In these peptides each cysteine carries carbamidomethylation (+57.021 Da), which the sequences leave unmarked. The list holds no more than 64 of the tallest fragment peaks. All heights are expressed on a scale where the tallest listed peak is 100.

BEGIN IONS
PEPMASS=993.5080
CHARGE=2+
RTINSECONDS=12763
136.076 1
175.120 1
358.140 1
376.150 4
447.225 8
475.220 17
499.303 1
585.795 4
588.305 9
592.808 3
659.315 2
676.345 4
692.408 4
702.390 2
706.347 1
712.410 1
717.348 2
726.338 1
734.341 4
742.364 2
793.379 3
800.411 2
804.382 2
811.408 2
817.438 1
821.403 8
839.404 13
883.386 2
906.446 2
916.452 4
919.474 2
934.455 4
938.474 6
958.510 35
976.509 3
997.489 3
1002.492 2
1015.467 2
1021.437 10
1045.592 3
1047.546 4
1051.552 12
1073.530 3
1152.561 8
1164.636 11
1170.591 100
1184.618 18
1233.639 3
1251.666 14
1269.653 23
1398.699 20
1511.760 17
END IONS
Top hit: (-17.03)-QTYVLEVPDHETVGFLR
Confidence: 99%
Mods: cyclisation to pyroglutamate on the N-terminus
Chemical formula: C91H136N22O28
Calculated mass: 1984.9894 Da
Fragment annotation: {"immonium Y": 136.076, "y1": 175.120, "b3-H2O": 358.140, "b3": 376.150, "a4": 447.225, "b4": 475.220, "y10^2+": 585.795, "b5": 588.305, "y6": 692.408, "b6": 717.348, "b16^2+": 906.446, "y8": 958.510, "y9": 1073.530, "y10-H2O": 1152.561, "y10": 1170.591, "y11-H2O": 1251.666, "y11": 1269.653, "y12": 1398.699, "y13": 1511.760}

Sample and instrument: The study's record names Homo sapiens and Toxoplasma gondii RH. Sample details: strain: RH AP2XII-1 mAID / AP2XI-2 mAID; material: infected human foreskin fibroblast cells; genotype: AP2XII-1 and AP2XI-2 conditional double knockdown (auxin-inducible degron); treatment: indole-3-acetic acid (AP2 depletion); time: 48 h; medium: DMEM with 10% fetal bovine serum. The protein sample was treated with trypsin for digestion. Instrument used: Q Exactive HF.